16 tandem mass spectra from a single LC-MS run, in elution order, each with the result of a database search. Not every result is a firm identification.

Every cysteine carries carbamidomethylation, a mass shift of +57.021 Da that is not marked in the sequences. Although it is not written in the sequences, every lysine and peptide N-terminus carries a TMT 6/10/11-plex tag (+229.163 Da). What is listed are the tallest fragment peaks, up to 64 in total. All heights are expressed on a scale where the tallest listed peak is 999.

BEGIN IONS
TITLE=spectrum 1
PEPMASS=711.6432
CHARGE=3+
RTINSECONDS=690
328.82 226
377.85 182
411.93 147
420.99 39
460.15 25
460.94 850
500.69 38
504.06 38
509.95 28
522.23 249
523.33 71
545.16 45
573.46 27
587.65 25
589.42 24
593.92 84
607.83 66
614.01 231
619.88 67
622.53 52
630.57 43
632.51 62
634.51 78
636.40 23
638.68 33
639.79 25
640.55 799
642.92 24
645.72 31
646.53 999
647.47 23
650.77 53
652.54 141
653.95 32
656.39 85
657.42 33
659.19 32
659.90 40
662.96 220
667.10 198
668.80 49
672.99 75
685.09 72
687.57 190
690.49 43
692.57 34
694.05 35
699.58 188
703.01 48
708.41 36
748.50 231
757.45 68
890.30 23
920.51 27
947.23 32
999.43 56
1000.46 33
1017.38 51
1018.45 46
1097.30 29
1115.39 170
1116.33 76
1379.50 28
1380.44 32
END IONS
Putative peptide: KS[+79.9663]PS[+79.9663]PAGGGSS[+79.9663]PYSR (strong) / KS[+79.9663]PS[+79.9663]PAGGGS[+79.9663]SPYSR (very weak)
The peaks do not settle the modification site.
Fragment matches (best match):
mz,ion
522.23,y4
890.30,y8
947.23,y9
1379.50,y13
690.49,y13^2+
377.85,b2^2+
593.92,b6^2+
622.53,b7^2+
650.77,b8^2+
656.39,b2-98
328.82,b2-98^2+
573.46,b7-98^2+
630.57,b9-98^2+
757.45,b11-98^2+
460.94,b4-98^2+ or y10-98^2+
1115.39,y11 or b5
523.33,y4 13C
657.42,b2-98 13C

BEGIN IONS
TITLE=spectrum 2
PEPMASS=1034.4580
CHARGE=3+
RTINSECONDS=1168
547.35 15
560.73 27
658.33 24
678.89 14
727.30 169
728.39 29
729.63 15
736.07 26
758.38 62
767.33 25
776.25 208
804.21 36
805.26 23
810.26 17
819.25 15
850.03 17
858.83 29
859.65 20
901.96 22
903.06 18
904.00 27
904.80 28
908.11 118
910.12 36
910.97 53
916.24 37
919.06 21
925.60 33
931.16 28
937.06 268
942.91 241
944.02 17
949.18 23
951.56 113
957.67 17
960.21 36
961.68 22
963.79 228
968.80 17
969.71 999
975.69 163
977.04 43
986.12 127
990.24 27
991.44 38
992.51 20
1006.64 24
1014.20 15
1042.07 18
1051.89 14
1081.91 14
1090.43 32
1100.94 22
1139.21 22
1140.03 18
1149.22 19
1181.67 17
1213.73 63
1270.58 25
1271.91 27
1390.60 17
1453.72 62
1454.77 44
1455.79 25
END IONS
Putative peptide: AKS[+79.9663]PTPS[+79.9663]PS[+79.9663]PPRNS[+79.9663]DQEGGGK (moderate) / AKSPT[+79.9663]PS[+79.9663]PS[+79.9663]PPRNS[+79.9663]DQEGGGK (very weak)
The peaks do not settle the modification site.
Fragment matches (best match):
mz,ion
908.11,y14^2+
1139.21,y18^2+
951.56,b12^2+
925.60,b5-98
1270.58,b7-17

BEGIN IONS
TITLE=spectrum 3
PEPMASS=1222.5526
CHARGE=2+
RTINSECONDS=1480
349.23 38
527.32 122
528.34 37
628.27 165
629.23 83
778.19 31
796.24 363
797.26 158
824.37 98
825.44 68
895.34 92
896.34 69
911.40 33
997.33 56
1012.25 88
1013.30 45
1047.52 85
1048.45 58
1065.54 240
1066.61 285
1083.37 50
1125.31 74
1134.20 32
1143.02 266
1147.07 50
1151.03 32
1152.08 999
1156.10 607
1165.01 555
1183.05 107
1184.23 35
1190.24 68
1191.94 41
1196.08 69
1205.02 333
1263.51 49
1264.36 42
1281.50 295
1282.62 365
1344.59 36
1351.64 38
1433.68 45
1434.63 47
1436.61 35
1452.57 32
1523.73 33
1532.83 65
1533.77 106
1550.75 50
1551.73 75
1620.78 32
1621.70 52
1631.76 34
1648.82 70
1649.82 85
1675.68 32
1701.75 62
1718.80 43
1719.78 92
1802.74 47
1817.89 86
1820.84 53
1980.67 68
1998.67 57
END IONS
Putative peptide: PAETPVATS[+79.9663]PTATDSTSGDSSR (moderate) / PAETPVAT[+79.9663]SPTATDSTSGDSSR (very weak)
The peaks do not settle the modification site.
Fragment matches (best match):
mz,ion
349.23,y3
796.24,y8
911.40,y9
1012.25,y10
1083.37,y11
1281.50,y13
1719.78,y17
527.32,b3
628.27,b4
824.37,b6
895.34,b7
1533.77,b13
1648.82,b14
1980.67,b18
778.19,y8-18
1621.70,y17-98
1701.75,y17-18
1718.80,y18-98
1065.54,b9-98
1344.59,b11-17
1550.75,b14-98
528.34,b3 13C
629.23,b4 13C
797.26,y8 13C
1013.30,y10 13C
1649.82,b14 13C

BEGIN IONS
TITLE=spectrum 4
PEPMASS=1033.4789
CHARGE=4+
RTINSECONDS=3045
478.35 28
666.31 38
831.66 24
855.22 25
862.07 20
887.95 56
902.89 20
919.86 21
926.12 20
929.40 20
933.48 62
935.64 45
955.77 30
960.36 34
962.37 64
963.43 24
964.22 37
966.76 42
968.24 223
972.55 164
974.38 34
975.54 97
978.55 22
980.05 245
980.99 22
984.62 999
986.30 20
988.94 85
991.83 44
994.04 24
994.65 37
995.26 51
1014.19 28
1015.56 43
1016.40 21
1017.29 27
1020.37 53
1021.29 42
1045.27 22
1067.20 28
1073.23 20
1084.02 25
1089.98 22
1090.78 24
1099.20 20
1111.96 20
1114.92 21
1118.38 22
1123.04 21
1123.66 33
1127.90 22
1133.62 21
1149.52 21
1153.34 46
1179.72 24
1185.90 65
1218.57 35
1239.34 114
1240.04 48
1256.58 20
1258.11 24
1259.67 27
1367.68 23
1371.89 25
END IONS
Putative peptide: VAHEPVAPPEDKES[+79.9663]ESEAKVDGETAS[+79.9663]DSESR as its M+1 isotope (very weak) / VAHEPVAPPEDKESES[+79.9663]EAKVDGETAS[+79.9663]DSESR as its M+1 isotope (very weak) / VAHEPVAPPEDKES[+79.9663]ESEAKVDGET[+79.9663]ASDSESR as its M+1 isotope (very weak) / VAHEPVAPPEDKES[+79.9663]ESEAKVDGETASDS[+79.9663]ESR as its M+1 isotope (very weak)
The peaks do not settle the modification site.
Fragment matches (best match):
mz,ion
478.35,y4
1118.38,y10
988.94,y16^2+
666.31,b4
933.48,b7
1256.58,b10
1020.37,y10-98
980.05,y16-18^2+
964.22,b14-98^2+
972.55,b21-98^3+
1021.29,y10-98 13C

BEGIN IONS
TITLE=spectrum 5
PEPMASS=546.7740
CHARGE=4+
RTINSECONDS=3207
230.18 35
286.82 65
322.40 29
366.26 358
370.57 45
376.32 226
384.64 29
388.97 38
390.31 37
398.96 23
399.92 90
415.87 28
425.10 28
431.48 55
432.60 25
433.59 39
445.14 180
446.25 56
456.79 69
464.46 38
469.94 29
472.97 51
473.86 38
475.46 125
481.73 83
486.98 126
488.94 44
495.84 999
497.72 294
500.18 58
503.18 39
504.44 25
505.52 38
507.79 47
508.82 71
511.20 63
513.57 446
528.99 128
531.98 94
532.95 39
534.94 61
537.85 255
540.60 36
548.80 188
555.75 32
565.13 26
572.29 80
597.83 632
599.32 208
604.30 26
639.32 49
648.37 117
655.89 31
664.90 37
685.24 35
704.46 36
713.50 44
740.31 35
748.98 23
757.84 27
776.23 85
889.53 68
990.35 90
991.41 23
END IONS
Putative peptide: EQSSDLTPSGDVS[+79.9663]PVK (strong)
Fragment matches:
mz,ion
376.32,y1
475.46,y2
572.29,y3
597.83,y9^2+
648.37,y10^2+
486.98,b2
776.23,b5
445.14,b6^2+
990.35,b7
495.84,b7^2+
740.31,y5-98
456.79,y7-98^2+
500.18,y8-98^2+
548.80,y9-98^2+
599.32,y10-98^2+
655.89,y11-98^2+
757.84,b13-98^2+
991.41,b7 13C

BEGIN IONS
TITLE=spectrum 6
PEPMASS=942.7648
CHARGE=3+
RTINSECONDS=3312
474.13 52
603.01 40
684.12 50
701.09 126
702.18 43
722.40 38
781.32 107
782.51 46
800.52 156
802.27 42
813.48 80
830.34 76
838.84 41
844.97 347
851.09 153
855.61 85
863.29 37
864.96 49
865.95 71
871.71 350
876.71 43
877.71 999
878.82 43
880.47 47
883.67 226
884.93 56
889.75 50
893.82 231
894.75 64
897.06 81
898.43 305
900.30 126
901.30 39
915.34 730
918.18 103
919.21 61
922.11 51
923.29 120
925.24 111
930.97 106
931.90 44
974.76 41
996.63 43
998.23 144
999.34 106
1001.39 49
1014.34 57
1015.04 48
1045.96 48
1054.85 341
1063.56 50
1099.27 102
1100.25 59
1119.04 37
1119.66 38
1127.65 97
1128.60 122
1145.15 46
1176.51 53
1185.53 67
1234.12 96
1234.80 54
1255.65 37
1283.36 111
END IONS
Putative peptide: VQGEAVSNIQENTQTPTVQEES[+79.9663]E (strong)
Fragment matches:
mz,ion
701.09,y5
998.23,y8
1099.27,y9
813.48,b6
1014.34,b8
1255.65,b10
800.52,b13^2+
915.34,b15^2+
1063.56,b18^2+
603.01,y5-98
1001.39,y9-98
855.61,b14-18^2+
1054.85,b18-18^2+
900.30,b7 or y8-98
1127.65,b19^2+ or b9
999.34,y8 13C
1100.25,y9 13C

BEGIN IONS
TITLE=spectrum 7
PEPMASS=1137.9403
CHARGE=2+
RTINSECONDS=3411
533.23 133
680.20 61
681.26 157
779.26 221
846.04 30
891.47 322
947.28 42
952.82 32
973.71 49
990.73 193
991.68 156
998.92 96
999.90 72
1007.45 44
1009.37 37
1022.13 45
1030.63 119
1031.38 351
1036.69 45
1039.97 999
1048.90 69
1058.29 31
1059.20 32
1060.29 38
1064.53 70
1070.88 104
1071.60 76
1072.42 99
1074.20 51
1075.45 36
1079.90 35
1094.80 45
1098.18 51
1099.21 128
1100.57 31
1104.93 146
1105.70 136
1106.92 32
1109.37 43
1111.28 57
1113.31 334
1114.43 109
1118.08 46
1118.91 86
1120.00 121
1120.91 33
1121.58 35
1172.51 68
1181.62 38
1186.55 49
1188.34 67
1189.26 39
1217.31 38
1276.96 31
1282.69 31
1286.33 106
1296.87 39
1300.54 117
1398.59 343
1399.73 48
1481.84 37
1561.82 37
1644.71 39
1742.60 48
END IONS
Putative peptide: S[+79.9663]ANNT[+79.9663]PENS[+79.9663]PNFPNFR (strong)
Fragment matches:
mz,ion
533.23,y4
680.20,y5
891.47,y7
1172.51,y9
1398.59,y11
1217.31,b8
1742.60,b12
1300.54,y11-98
779.26,b5-98
1286.33,b9-98
1644.71,b12-98
1075.45,a7
1399.73,y11 13C

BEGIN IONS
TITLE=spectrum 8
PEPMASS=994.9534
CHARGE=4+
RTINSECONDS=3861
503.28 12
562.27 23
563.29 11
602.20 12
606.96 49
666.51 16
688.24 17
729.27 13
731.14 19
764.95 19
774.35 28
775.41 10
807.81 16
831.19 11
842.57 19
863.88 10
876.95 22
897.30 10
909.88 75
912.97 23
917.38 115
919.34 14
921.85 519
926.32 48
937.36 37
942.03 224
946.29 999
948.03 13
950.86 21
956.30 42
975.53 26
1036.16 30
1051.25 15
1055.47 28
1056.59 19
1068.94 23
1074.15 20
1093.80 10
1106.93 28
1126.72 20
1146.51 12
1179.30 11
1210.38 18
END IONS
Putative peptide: DSAPELNVS[+79.9663]S[+79.9663]S[+79.9663]ETEEDKEEAKPDGEK (weak) / DSAPELNVS[+79.9663]S[+79.9663]SET[+79.9663]EEDKEEAKPDGEK (very weak) / DSAPELNVS[+79.9663]SS[+79.9663]ET[+79.9663]EEDKEEAKPDGEK (very weak) / DSAPELNVSS[+79.9663]S[+79.9663]ET[+79.9663]EEDKEEAKPDGEK (very weak)
The peaks do not settle the modification site.
Fragment matches (best match):
mz,ion
562.27,y3
774.35,y5
956.30,b7
1055.47,b8
942.03,y18-98^3+
563.29,y3 13C
775.41,y5 13C
1056.59,b8 13C

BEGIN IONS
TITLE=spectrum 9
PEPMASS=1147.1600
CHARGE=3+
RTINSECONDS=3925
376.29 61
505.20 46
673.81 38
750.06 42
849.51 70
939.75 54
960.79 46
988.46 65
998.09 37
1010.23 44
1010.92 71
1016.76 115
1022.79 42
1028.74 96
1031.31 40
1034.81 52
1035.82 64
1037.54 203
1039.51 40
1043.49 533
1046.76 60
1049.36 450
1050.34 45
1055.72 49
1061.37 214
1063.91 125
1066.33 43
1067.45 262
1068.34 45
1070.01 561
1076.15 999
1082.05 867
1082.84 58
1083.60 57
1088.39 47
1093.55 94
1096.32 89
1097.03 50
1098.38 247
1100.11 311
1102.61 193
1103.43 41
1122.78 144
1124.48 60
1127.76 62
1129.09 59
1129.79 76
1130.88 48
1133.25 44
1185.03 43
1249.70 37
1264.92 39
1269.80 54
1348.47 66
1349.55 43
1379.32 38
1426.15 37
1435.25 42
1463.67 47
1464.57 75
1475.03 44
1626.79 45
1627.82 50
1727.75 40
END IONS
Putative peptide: VTGTEGSSSTLVDYTS[+79.9663]TS[+79.9663]S[+79.9663]TGGS[+79.9663]PVRK (very weak) / VTGTEGSSSTLVDYTST[+79.9663]S[+79.9663]S[+79.9663]TGGS[+79.9663]PVRK (very weak) / VTGTEGSSSTLVDYTST[+79.9663]S[+79.9663]ST[+79.9663]GGS[+79.9663]PVRK (very weak) / VTGTEGSSSTLVDYTS[+79.9663]T[+79.9663]S[+79.9663]STGGS[+79.9663]PVRK (very weak)
The peaks do not settle the modification site.
Fragment matches (best match):
mz,ion
376.29,y1
1096.32,y16^2+
1249.70,b11
1463.67,b13
1626.79,b14
1727.75,b15
1082.05,b18^2+
1093.55,y8-17
673.81,y10-98^2+
1037.54,y15-18^2+
1627.82,b14 13C

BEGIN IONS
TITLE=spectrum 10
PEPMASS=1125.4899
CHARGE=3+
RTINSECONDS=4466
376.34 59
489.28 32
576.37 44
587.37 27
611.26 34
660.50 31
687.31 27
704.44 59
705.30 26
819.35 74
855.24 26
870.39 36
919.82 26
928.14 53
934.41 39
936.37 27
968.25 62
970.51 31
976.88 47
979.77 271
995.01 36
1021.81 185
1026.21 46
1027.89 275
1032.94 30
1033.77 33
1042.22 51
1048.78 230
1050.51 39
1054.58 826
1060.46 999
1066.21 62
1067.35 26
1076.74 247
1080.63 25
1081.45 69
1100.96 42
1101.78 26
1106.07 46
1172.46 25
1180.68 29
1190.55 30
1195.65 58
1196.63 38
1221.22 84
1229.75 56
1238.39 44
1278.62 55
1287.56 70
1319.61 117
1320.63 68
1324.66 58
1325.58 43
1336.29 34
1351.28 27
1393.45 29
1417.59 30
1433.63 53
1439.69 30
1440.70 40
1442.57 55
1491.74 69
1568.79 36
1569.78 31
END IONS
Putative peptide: KLS[+79.9663]S[+79.9663]S[+79.9663]SEPYEEDEFNDDQSIK (weak) / KLS[+79.9663]S[+79.9663]SS[+79.9663]EPYEEDEFNDDQSIK (very weak) / KLS[+79.9663]SS[+79.9663]S[+79.9663]EPYEEDEFNDDQSIK (very weak) / KLSS[+79.9663]S[+79.9663]S[+79.9663]EPYEEDEFNDDQSIK (very weak)
The peaks do not settle the modification site.
Fragment matches (best match):
mz,ion
376.34,y1
489.28,y2
576.37,y3
704.44,y4
1048.78,y7
1195.65,y8
1324.66,y9
1439.69,y10
1568.79,y11
979.77,y14^2+
587.37,b1
1417.59,b7
1221.22,b15^2+
1278.62,b16^2+
1190.55,b6-98
1319.61,b7-98
660.50,b7-98^2+
976.88,b12-98^2+
1229.75,b16-98^2+
1351.28,b18-98^2+
705.30,y4 13C
1196.63,y8 13C
1320.63,b7-98 13C
1325.58,y9 13C
1569.78,y11 13C

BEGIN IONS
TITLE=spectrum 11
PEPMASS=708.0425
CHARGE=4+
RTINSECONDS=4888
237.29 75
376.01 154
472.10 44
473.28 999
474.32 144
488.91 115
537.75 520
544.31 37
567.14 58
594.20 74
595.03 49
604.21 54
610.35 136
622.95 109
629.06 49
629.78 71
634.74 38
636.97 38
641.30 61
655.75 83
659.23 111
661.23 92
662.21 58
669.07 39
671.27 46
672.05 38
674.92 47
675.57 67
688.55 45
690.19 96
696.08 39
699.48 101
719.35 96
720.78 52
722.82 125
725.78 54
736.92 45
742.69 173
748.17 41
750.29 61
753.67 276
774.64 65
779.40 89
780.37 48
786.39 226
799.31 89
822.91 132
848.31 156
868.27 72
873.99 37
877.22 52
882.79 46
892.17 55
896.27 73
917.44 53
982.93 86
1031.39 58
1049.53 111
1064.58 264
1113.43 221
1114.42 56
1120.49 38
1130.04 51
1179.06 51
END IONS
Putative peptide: S[+79.9663]VAS[+79.9663]NQS[+79.9663]EM[+15.9949]EFSSLQDMPK (moderate)
Fragment matches:
mz,ion
473.28,y2
237.29,y2^2+
604.21,y3
719.35,y4
641.30,y9^2+
779.40,y11^2+
567.14,b3
488.91,b6^2+
1113.43,b16^2+
750.29,b5-98
661.23,b9-98^2+
725.78,b10-98^2+
799.31,b11-98^2+
1064.58,b16-98^2+
1130.04,b17-98^2+
376.01,y1 or b5-98^2+
848.31,b5 or b11^2+
474.32,y2 13C

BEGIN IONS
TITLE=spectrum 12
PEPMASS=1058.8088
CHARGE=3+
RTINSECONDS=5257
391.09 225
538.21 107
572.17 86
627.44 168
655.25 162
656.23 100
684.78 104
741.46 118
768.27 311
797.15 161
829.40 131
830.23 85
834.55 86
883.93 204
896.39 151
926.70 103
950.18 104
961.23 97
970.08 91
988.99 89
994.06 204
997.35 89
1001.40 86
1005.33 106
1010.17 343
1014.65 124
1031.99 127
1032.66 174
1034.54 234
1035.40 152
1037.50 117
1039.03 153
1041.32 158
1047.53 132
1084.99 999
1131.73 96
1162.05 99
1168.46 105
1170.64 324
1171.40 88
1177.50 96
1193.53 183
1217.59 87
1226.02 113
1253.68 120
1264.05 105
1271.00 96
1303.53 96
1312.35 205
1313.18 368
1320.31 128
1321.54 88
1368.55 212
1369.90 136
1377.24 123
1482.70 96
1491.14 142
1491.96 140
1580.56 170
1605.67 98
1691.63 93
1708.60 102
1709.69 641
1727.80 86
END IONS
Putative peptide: AASPVLQEDIDIEGVQSEGQDNGAEDSGD (weak)
Fragment matches:
mz,ion
655.25,b5
768.27,b6
896.39,b7
1368.55,b11
741.46,b12^2+
834.55,b14^2+
883.93,b15^2+
1084.99,b19^2+
538.21,b4-18

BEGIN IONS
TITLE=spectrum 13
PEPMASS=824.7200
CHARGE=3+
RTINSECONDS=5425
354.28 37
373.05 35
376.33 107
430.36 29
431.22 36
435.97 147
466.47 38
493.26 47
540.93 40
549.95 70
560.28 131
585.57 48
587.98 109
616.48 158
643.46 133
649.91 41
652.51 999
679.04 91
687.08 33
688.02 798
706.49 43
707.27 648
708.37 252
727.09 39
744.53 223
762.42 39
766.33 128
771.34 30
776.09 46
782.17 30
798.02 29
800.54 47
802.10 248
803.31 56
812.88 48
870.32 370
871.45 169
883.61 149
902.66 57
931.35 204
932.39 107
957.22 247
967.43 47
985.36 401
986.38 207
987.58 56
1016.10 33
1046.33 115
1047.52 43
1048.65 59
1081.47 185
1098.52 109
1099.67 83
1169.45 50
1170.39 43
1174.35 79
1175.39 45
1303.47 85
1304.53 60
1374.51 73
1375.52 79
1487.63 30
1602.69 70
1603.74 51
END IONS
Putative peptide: AEGEWEDQEALDYFS[-18.0106]DK (moderate) / AEGEWEDQEALDYFSD[-18.0106]K (very weak)
The peaks do not settle the modification site.
Fragment matches (best match):
mz,ion
376.33,y1
560.28,y3
707.27,y4
354.28,y4^2+
870.32,y5
435.97,y5^2+
985.36,y6
493.26,y6^2+
1098.52,y7
1169.45,y8
649.91,y9^2+
771.34,y11^2+
931.35,b6
1046.33,b7
1174.35,b8
587.98,b8^2+
1303.47,b9
652.51,b9^2+
1374.51,b10
688.02,b10^2+
1487.63,b11
744.53,b11^2+
1602.69,b12
883.61,b13^2+
957.22,b14^2+
967.43,y6-18
1081.47,y7-17
762.42,y11-18^2+
643.46,b9-18^2+
802.10,b12^2+ or b5
708.37,y4 13C
871.45,y5 13C
932.39,b6 13C
986.38,y6 13C
1047.52,b7 13C
1099.67,y7 13C
1170.39,y8 13C
1175.39,b8 13C
1304.53,b9 13C
1375.52,b10 13C
1603.74,b12 13C

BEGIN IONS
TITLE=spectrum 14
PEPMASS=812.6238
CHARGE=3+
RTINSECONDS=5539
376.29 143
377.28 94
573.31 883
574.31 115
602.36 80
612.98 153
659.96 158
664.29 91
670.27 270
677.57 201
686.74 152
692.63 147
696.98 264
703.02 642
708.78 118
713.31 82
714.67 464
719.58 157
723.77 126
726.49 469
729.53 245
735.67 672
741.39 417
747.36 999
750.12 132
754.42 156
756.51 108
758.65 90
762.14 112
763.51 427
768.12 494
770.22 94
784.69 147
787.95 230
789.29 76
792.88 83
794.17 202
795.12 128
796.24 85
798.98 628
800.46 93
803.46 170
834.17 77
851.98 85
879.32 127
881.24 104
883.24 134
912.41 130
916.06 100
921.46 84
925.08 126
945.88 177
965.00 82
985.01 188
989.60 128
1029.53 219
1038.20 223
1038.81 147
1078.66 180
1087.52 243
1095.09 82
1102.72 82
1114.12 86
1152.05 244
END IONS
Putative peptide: FPVPELS[+79.9663]DQEGDS[+79.9663]SS[+79.9663]EED (weak) / FPVPELS[+79.9663]DQEGDS[+79.9663]S[+79.9663]SEED (very weak) / FPVPELS[+79.9663]DQEGDSS[+79.9663]S[+79.9663]EED (very weak)
The peaks do not settle the modification site.
Fragment matches (best match):
mz,ion
985.01,y8
1114.12,y9
573.31,b3
670.27,b4
912.41,b6
726.49,b10^2+
1087.52,b16^2+
1152.05,b17^2+
612.98,b9-98^2+
763.51,b12-98^2+
1038.20,b16-98^2+
1102.72,b17-98^2+
574.31,b3 13C

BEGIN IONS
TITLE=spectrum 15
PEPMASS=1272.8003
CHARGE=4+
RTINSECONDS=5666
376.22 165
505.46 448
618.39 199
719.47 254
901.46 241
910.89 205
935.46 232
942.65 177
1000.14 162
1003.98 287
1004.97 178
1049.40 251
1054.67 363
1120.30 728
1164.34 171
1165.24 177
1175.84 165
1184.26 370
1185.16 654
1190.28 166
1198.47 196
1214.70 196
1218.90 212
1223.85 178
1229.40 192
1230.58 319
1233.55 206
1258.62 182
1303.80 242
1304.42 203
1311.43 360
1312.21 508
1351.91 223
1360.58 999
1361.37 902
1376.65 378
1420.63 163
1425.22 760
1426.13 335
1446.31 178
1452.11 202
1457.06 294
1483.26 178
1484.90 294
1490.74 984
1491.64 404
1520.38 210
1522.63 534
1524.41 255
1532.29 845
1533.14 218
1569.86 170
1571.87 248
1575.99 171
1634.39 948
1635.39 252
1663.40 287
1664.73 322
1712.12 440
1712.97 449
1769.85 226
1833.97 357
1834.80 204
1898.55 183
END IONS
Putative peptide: NVS[+79.9663]YKEDDDFETDS[+79.9663]DDLIEMTGEGVDEQQDNSETIEK as its M+1 isotope (weak) / NVSYKEDDDFET[+79.9663]DS[+79.9663]DDLIEMTGEGVDEQQDNSETIEK as its M+1 isotope (very weak) / NVS[+79.9663]YKEDDDFET[+79.9663]DSDDLIEMTGEGVDEQQDNSETIEK as its M+1 isotope (very weak) / NVSY[+79.9663]KEDDDFETDS[+79.9663]DDLIEMTGEGVDEQQDNSETIEK as its M+1 isotope (very weak)
The peaks do not settle the modification site.
Fragment matches (best match):
mz,ion
376.22,y1
505.46,y2
618.39,y3
719.47,y4
935.46,y6
1420.63,y10
1664.73,y12
910.89,y14^2+
1003.98,y16^2+
1054.67,y17^2+
1120.30,y18^2+
1184.26,y19^2+
1190.28,b15^2+
1304.42,b17^2+
1360.58,b18^2+
1425.22,b19^2+
1490.74,b20^2+
1569.86,b22^2+
1634.39,b23^2+
1712.12,b25^2+
1769.85,b26^2+
1833.97,b27^2+
1898.55,b28^2+
942.65,b12-98^2+
1000.14,b13-98^2+
1198.47,b16-98^2+
1311.43,b18-98^2+
1532.29,b21-18^2+
1663.40,b25-98^2+
1049.40,y7 or b13^2+
1351.91,b18-18^2+ or b18-17^2+

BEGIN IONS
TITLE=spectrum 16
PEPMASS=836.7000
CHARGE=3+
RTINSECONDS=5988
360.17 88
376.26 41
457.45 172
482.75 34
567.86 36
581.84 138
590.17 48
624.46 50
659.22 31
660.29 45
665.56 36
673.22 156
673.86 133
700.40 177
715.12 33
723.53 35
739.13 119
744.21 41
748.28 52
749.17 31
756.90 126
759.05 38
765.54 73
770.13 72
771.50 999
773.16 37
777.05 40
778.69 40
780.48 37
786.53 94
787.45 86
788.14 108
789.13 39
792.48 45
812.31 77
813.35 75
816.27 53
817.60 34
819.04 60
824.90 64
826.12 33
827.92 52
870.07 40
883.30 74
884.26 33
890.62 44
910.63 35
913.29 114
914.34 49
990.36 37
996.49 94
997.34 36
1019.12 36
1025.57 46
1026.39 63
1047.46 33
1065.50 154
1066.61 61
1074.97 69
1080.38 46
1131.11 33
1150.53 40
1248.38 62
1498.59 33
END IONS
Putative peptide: S[+79.9663]PFEIIS[+79.9663]PPAS[+79.9663]PPEMVGQR (strong)
Fragment matches:
mz,ion
360.17,y3
590.17,y5
816.27,y7
913.29,y8
457.45,y8^2+
1080.38,y9
1248.38,y11
673.22,y12^2+
756.90,y13^2+
770.13,b4
883.30,b5
996.49,b6
1074.97,b16^2+
1150.53,y11-98
1065.50,b7-98
581.84,b8-98^2+
884.26,b5 13C
914.34,y8 13C
997.34,b6 13C
1066.61,b7-98 13C

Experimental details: The sample derives from Homo sapiens. The proteins underwent trypsin digestion. Run on Orbitrap Fusion Lumos, fragmented with CID. Fragment masses are of low resolution, good to about 0.5 m/z.